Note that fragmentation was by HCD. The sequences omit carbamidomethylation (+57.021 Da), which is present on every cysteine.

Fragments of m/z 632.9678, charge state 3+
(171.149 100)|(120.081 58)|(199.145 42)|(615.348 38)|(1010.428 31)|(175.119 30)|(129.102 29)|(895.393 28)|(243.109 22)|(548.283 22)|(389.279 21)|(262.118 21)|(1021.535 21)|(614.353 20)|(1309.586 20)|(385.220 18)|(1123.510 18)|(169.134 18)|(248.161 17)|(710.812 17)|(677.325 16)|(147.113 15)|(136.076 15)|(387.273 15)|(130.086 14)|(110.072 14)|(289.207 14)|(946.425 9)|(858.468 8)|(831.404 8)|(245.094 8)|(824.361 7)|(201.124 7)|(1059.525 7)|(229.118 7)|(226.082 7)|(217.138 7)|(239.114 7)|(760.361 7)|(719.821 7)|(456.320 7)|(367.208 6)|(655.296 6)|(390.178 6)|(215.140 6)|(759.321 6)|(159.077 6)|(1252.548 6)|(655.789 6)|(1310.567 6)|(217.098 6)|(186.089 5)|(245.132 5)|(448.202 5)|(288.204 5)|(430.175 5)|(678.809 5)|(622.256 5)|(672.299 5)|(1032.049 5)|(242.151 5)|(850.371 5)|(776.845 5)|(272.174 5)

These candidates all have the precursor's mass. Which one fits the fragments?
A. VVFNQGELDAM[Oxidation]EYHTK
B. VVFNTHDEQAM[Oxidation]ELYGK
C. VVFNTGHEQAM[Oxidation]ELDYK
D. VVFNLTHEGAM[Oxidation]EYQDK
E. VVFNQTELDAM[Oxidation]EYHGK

Which one? A, VVFNQGELDAM[Oxidation]EYHTK. The counts of b and y ions that match are 14 for A, 2 for B, 2 for C, 2 for D and 4 for E.

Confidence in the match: confident
What each peak is:
147.113  y1
248.161  y2
385.220  y3
548.283  y4
677.325  y5
824.361  y6
895.393  y7
448.202  y7++
1010.428  y8
1123.510  y9
1252.548  y10
1309.586  y11
655.296  y11++
199.145  b2
129.102  y1-H2O
130.086  y1-NH3
367.208  y3-H2O
760.361  y6-CH4SO
831.404  y7-CH4SO
946.425  y8-CH4SO
710.812  y12-NH3++
171.149  a2
186.089  int. QG
201.124  int. LD-CO
229.118  int. LD
239.114  int. HT
243.109  int. NQ
262.118  int. FN
390.178  int. FNQ
430.175  int. EYH
110.072  imm. H
120.081  imm. F
136.076  imm. Y